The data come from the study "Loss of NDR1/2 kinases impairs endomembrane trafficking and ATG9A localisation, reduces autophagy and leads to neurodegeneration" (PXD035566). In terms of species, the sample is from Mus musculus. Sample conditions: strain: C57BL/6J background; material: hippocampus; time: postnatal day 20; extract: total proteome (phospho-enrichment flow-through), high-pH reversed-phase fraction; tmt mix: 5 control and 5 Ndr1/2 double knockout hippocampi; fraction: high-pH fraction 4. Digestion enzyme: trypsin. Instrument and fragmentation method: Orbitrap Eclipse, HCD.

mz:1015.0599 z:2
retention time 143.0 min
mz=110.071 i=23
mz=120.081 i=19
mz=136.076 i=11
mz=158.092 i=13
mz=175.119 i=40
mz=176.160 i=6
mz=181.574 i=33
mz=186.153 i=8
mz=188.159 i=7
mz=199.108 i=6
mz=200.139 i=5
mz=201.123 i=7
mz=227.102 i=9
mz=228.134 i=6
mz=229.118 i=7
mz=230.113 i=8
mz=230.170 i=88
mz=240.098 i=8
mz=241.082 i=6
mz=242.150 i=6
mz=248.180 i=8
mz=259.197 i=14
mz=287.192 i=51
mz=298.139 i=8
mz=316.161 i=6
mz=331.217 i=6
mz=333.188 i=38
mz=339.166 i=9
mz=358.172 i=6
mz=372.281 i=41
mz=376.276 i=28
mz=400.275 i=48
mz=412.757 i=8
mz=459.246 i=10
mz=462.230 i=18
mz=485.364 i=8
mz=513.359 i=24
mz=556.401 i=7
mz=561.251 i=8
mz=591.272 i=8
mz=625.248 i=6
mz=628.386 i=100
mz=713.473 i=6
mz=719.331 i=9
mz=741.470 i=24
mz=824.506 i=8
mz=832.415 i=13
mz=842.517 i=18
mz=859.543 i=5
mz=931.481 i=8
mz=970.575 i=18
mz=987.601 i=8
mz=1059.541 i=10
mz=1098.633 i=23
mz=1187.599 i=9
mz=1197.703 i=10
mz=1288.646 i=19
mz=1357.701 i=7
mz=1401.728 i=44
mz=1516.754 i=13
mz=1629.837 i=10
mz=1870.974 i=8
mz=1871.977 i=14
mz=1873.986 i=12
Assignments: 158.092: y1-NH3; 175.119: y1; 200.139: internal QV-CO; 201.123: internal LD-CO; 228.134: internal QV; 229.118: internal LD; 230.113: internal TQ; 230.170: tag ion; 242.150: internal LQ; 259.197: a1; 287.192: b1; 316.161: y3-NH3; 333.188: y3; 358.172: internal TQQ; 372.281: a2; 400.275: b2; 462.230: y4; 485.364: a3; 513.359: b3; 591.272: y5; 628.386: b4; 713.473: a5; 719.331: y6; 741.470: b5; 824.506: b6-H2O; 832.415: y7; 842.517: b6; 931.481: y8; 970.575: b7; 1059.541: y9; 1098.633: b8; 1187.599: y10; 1197.703: b9; 1288.646: y11; 1401.728: y12; 1516.754: y13; 1629.837: y14
ID: [TMT6plex]-GLLDLTQQVLQEEGTR [99%]
Calculated mass: 2028.1054 Da
Precursor mass error: -0.1 ppm
Share of listed intensity explained: 73%
Backbone bonds with an ion: 14 of 15
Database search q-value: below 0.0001
Order not fixed by the main ion series: G14-T15